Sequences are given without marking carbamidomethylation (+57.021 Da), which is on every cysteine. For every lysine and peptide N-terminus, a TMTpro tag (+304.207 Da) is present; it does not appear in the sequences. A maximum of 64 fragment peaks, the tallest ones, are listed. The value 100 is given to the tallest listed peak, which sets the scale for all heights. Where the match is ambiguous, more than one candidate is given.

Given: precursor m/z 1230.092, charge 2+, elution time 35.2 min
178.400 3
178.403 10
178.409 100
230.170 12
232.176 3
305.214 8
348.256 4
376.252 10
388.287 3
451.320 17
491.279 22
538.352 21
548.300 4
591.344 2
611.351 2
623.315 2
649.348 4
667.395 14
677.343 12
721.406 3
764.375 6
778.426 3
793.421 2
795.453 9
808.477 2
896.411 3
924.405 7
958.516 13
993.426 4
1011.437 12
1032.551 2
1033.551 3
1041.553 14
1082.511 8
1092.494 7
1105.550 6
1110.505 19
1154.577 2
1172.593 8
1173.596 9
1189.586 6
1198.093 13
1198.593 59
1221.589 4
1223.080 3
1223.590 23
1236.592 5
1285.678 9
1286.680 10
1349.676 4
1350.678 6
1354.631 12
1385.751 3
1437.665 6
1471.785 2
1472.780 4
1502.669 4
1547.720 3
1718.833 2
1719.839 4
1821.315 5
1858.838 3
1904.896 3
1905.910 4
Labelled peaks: 305.214 [intact tag], 348.256 [a1], 376.252 [b1], 451.320 [y1], 491.279 [b2], 538.352 [y2], 548.300 [b3], 649.348 [a4], 667.395 [y3], 677.343 [b4], 764.375 [b5], 778.426 [y4-17], 795.453 [y4], 896.411 [a6], 924.405 [b6], 958.516 [y5], 993.426 [b7-18], 1011.437 [b7], 1041.553 [y6-64], 1082.511 [a8], 1092.494 [b8-18], 1105.550 [y6], 1110.505 [b8], 1172.593 [y7-64], 1173.596 [y7-64+i], 1198.093 [parent-64^2], 1221.589 [parent-17^2], 1223.590 [b9], 1236.592 [y7], 1285.678 [y8-64], 1286.680 [y8-64+i], 1349.676 [y8], 1350.678 [y8+i], 1354.631 [b10], 1437.665 [b11-64], 1471.785 [y10-64], 1472.780 [y10-64+i], 1718.833 [y12-64], 1719.839 [y12-64+i], 1904.896 [y14-64], 1905.910 [y14-64+i]
Call: ADGESCSVLMM(ox)YQESK (0.99)
Modifications: oxidation on M11; Intensity explained: 60%; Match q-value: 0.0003; Taxon: Bos taurus; Measured neutral mass: 2458.169 Da; Order taken from the database: none

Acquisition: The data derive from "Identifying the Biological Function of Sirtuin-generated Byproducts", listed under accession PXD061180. The sample was obtained from Homo sapiens. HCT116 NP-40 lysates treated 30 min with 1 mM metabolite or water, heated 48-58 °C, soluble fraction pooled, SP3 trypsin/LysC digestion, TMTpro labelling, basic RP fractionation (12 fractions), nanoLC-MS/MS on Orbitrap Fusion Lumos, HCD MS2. Experimental condition: strain: HCT116; material: cell lysate; extract: soluble fraction after 48-58 °C heat gradient; multiplexed treatments: water control, O-acetyl-ADP-ribose, ADP-ribose, nicotinamide, NAD, AMP (1 mM each). The digest was prepared with trypsin. The peptide ions were fragmented by HCD; the mass spectrometer was Orbitrap Fusion Lumos.